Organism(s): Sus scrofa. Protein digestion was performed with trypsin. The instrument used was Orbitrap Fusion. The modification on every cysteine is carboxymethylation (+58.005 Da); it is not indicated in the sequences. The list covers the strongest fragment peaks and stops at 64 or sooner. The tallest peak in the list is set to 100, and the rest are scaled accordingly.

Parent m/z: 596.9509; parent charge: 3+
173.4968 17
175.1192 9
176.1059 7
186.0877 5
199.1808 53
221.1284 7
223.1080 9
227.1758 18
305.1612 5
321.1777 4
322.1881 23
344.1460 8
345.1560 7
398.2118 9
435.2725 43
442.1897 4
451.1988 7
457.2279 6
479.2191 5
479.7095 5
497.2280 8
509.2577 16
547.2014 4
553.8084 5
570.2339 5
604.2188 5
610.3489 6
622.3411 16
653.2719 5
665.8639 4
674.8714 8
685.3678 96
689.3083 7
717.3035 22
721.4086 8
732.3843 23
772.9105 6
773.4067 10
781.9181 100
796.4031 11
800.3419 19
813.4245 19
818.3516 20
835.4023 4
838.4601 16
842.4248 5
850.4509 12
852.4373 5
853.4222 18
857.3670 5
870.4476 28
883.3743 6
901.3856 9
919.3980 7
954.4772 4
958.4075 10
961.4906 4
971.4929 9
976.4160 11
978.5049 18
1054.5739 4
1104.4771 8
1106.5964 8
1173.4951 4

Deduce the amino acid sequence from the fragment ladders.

The precursor appears at m/z 596.9509 with charge 3+; its neutral mass is 1787.831 Da.

y ladder, starting at 19.018 for water plus a proton, read from the C-terminus:
y1 175.1192: +156.1014 = R
y2 322.1881: +147.0689 = F
y3 435.2725: +113.0844 = L/I
y5 685.3678: +250.0953 = perhaps S + Y (order unknown)
y6 813.4245: +128.0567 = Q
y7 870.4476: +57.0231 = G
y8 971.4929: +101.0453 = T
Difference between MH+ and the last y ion: 817.35 = an unresolved gap

Start at 1.007 (a proton) and follow the b series from the N-terminus:
b? 547.2014: +546.1941 = an unresolved gap
b? 604.2188: +57.0174 = G
b? 717.3035: +113.0847 = L/I
b? 818.3516: +101.0481 = T
b? 919.3980: +101.0464 = T
b? 976.4160: +57.0180 = G
b? 1104.4771: +128.0611 = Q

These steps get as far as <546.1941>GLTTGQ<250.0953>LFR, leaving the gaps open. L is written for L/I.

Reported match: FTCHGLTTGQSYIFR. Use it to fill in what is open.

546.1941: FTC(cm)H, 546.190 by calculation
250.0953: SY, 250.095 by calculation
The peptide's calculated mass is 1787.830 Da.

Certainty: secure
Fragment assignments: y1+ 175.1192, y2+ 322.1881, y3+ 435.2725, y5+ 685.3678, y6+ 813.4245, y7+ 870.4476, y8+ 971.4929, b4+ 547.2014, b5+ 604.2188, b6+ 717.3035, b7+ 818.3516, b8+ 919.3980, b9+ 976.4160, b10+ 1104.4771, y2-NH3+ 305.1612, y6-NH3+ 796.4031, y6-H2O++ 398.2118, y7-H2O+ 852.4373, y7-NH3+ 853.4222, y8-NH3+ 954.4772, b7-H2O+ 800.3419, b8-H2O+ 901.3856, b8-H2O++ 451.1988, b9-H2O+ 958.4075, b9-H2O++ 479.7095, b11-H2O+ 1173.4951, a2+ 221.1284, a6+ 689.3083, int. GQ 186.0877
Likely also present: IIVDELKQEVISTSSK (3+), giving b2+ 227.1758, y3+ 321.1777, y5+ 509.2577, y6+ 622.3411, y7+ 721.4086, y8+ 850.4509, y9+ 978.5049